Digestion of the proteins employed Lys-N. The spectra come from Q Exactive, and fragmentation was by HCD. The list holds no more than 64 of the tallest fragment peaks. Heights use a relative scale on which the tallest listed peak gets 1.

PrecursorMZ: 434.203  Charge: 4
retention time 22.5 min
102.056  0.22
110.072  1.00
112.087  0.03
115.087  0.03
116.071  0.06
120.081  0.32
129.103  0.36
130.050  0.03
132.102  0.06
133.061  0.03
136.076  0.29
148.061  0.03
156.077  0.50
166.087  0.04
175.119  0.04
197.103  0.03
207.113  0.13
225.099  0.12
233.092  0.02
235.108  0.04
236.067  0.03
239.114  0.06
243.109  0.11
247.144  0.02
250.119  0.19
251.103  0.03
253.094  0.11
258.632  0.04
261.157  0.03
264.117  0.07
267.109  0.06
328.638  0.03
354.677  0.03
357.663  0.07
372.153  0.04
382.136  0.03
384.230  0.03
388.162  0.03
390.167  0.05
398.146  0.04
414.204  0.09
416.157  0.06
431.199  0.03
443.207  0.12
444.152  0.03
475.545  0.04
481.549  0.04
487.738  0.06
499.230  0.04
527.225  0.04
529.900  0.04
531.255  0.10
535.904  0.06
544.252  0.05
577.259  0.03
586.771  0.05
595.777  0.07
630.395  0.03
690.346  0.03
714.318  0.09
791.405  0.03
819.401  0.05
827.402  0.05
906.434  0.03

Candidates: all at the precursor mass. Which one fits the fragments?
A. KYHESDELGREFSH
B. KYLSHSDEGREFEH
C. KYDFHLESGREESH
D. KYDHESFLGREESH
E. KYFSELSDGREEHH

Option D. Matched b and y ions by option: 5 for A, 3 for B, 9 for C, 15 for D and 3 for E.

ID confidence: very strong, 99%
Fragment matches: {"110.07": "H immonium", "156.08": "y1", "120.08": "F immonium", "136.08": "Y immonium", "102.06": "E immonium", "207.11": "internal SF-CO", "225.10": "y2-H2O", "443.21": "y11^3", "243.11": "y2", "253.09": "internal DH", "531.26": "y9^2", "414.20": "y7^2", "714.32": "y6", "264.12": "b4-NH3^2", "357.66": "y6^2", "595.78": "y10^2", "267.11": "internal HE", "416.16": "internal YDH", "487.74": "y8^2", "239.11": "internal HE-CO", "535.90": "y13^3", "827.40": "y7", "586.77": "y10-H2O^2", "544.25": "b4", "390.17": "b3-NH3", "527.23": "b4-NH3", "372.15": "y3", "481.55": "y12^3", "235.11": "internal SF", "328.64": "b5-NH3^2", "251.10": "y4^2", "112.09": "R-NH3 immonium", "382.14": "internal DHE"}